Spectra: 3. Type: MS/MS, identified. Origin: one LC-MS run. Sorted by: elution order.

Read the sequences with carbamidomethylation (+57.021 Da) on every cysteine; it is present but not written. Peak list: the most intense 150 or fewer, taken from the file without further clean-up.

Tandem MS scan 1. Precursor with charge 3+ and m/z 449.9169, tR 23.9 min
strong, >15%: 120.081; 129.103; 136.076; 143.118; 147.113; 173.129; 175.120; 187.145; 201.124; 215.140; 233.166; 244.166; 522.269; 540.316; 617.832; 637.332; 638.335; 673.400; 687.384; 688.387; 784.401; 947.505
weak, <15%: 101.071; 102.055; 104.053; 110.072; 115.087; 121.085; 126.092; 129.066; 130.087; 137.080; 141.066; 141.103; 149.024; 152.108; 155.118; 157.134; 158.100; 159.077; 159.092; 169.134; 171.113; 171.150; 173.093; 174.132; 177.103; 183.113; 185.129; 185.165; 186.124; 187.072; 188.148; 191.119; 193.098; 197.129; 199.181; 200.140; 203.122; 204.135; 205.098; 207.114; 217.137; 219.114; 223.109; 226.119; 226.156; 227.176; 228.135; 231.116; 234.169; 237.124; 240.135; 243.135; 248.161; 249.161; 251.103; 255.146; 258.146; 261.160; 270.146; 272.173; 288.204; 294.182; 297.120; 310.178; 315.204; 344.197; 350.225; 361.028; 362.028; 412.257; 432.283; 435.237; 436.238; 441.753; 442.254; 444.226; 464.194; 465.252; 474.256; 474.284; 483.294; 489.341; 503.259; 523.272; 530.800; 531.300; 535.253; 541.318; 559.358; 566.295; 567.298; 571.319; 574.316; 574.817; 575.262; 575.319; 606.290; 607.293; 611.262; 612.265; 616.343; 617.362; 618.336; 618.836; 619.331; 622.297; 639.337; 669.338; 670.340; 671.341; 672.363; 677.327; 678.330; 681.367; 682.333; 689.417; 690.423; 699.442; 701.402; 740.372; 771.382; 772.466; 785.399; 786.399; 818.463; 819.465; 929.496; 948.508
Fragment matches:
mz,ion
173.13,a2+
129.10,y1-H2O+
147.11,y1+
947.51,y8+
617.83,y11++
201.12,b2+
618.34,y11++ M+1
130.09,y1-NH3+
818.46,y7+
248.16,y2+
270.15,b3-H2O+
948.51,y8+ M+1
689.42,y6+
530.80,y9++
465.25,y8-H2O++
574.32,y10++
102.06,immonium E
574.82,y10++ M+1
183.11,b2-H2O+
618.84,y11++ M+2
819.47,y7+ M+1
929.50,y8-H2O+
174.13,a2+ M+1
474.26,y8++
690.42,y6+ M+1
531.30,y9++ M+1
575.32,y10++ M+2
489.34,y4+
ID: ISSIEEAEKITK (strong)

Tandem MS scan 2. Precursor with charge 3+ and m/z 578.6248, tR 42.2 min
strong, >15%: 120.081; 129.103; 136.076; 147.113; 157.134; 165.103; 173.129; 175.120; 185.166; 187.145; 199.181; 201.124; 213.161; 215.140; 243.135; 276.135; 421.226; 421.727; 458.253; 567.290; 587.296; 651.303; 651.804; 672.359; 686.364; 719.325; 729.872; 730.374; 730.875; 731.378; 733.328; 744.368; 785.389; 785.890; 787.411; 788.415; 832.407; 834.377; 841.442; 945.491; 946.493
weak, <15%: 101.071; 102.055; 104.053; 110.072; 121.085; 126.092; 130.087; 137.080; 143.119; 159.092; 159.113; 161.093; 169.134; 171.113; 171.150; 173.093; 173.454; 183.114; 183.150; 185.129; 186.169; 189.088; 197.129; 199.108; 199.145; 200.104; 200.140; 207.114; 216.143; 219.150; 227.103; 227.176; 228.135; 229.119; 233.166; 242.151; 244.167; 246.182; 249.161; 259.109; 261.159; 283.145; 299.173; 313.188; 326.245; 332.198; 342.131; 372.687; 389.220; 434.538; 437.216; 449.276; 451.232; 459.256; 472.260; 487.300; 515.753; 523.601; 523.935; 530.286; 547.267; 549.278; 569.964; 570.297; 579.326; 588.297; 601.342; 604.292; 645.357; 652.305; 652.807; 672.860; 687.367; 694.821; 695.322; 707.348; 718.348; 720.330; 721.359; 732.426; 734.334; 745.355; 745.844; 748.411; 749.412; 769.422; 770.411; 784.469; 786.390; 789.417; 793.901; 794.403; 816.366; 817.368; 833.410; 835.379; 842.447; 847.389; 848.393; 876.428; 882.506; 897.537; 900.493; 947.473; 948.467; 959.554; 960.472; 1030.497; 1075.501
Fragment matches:
mz,ion
120.08,immonium F
787.41,y6+
834.38,b7+
458.25,y3+
175.12,y1+
587.30,y4+
686.36,y5+
788.42,y6+ M+1
733.33,b6+
835.38,b7+ M+1
816.37,b7-H2O+
102.06,immonium E
687.37,y5+ M+1
159.09,immonium W
604.29,b5+
121.09,immonium F M+1
1030.50,b9-H2O+
588.30,y4+ M+1
789.42,y6+ M+2
817.37,b7-H2O+ M+1
734.33,b6+ M+1
547.27,b4+
459.26,y3+ M+1
101.07,immonium Q
900.49,y7+
515.75,b9-H2O++
ID: RFQN[+0.9840]GETITVEPWR (strong)

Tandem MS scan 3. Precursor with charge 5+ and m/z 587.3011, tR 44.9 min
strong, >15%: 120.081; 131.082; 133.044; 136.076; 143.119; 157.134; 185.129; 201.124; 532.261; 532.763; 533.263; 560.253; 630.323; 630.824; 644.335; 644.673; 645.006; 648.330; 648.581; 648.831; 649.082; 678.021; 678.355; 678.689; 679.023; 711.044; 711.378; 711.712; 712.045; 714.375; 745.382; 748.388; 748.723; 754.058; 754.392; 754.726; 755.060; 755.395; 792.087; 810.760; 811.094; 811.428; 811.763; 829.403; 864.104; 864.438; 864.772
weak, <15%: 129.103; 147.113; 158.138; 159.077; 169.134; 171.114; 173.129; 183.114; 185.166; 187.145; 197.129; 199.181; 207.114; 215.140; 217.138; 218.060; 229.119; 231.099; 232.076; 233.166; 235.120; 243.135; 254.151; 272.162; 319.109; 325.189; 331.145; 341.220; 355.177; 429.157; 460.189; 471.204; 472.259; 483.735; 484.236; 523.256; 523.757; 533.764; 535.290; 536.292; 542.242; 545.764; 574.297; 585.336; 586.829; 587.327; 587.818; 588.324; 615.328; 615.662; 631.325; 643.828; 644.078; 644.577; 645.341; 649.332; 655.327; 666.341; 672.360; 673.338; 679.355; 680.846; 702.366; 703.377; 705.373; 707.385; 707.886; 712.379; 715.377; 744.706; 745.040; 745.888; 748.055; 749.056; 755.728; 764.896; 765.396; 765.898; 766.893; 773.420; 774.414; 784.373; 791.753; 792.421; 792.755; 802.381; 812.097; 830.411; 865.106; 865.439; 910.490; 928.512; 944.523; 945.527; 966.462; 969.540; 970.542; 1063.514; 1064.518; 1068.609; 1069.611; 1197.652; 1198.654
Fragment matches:
mz,ion
157.13,a2+
532.26,y9++
754.39,y20+++ M+1
678.36,y18+++ M+1
754.73,y20+++ M+2
678.02,y18+++
754.06,y20+++
711.38,y19+++ M+1
811.09,y22+++ M+1
711.04,y19+++
532.76,y9++ M+1
678.69,y18+++ M+2
711.71,y19+++ M+2
811.43,y22+++ M+2
810.76,y22+++
644.34,y17+++
755.06,y20+++ M+3
185.13,b2+
864.77,y23+++ M+2
864.44,y23+++ M+1
712.05,y19+++ M+3
533.26,y9++ M+2
679.02,y18+++ M+3
630.32,y11++
131.08,int SA-CO
829.40,y7+
644.67,y17+++ M+1
811.76,y22+++ M+3
864.10,y23+++
133.04,immonium C(cam)
714.38,y6+
630.82,y11++ M+1
560.25,b6+
792.09,y21+++ M+1
201.12,int LS
645.01,y17+++ M+2
235.12,int PH
542.24,b6-H2O+
159.08,int SA
1063.51,y9+
129.10,y1-H2O+
830.41,y7+ M+1
865.11,y23+++ M+3
792.42,y21+++ M+2
791.75,y21+++
254.15,b3-H2O+
645.34,a7+
272.16,b3+
802.38,b8+
325.19,b4-H2O+
158.14,a2+ M+1
331.15,int CGL
483.74,y8++
319.11,int SAC
215.14,int LE-CO
173.13,int LS-CO
171.11,y3++
218.06,int CG
147.11,y1+
1064.52,y9+ M+1
533.76,y9++ M+3
784.37,b8-H2O+
655.33,b7-H2O+
966.46,y8+
792.76,y21+++ M+3
631.33,y11++ M+2
673.34,b7+
232.08,int AC
243.14,int LE
355.18,y9+++
197.13,int PV
169.13,int PV-CO
229.12,int EV
680.85,y12++
615.66,y16+++ M+1
183.11,int LS-H2O
460.19,int CGLE
715.38,y6+ M+1
341.22,y3+
484.24,y8++ M+1
615.33,y16+++
ID: ALSACGLEVTSIRDVTPVPHN[+0.9840]GCRPPK (very strong)

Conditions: Recorded for this sample: organism: mouse cecal microbiota; treatment: 100% U-13C glucose labelling; medium: deoxygenated M9 medium with 0.3 g/L sodium thioglycolate; setting: anaerobic incubation. Enzyme used for proteolysis: trypsin. Precursors were fragmented using HCD; instrument: Orbitrap Fusion Lumos.